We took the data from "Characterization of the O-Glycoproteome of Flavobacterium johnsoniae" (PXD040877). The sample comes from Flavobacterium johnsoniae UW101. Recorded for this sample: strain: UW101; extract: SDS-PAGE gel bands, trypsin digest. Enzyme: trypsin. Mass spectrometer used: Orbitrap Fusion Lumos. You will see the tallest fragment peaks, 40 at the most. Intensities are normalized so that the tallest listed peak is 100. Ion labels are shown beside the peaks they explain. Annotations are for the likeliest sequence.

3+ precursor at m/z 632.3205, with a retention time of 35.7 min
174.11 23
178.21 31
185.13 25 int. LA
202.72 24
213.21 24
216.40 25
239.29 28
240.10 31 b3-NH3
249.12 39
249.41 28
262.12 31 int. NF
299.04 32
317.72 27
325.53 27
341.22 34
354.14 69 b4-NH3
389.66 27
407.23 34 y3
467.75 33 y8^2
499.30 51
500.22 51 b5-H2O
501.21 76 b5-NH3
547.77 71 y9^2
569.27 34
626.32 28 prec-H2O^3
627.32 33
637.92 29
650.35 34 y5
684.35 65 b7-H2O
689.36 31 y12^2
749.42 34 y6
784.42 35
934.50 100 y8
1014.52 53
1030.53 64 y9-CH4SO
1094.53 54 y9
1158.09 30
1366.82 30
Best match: QGANFLAVC(cam)GQVKDM(ox)LK
Chance of being right: 90%
Modifications: carbamidomethylation on C9 and oxidation on M15 | Mass error: -2.3 ppm | Explained intensity: 56% | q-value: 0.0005 | Protein match: Elongation factor G (fusA, A5FMY3) | Protein positions: 151-167 | Measured neutral mass: 1893.940 Da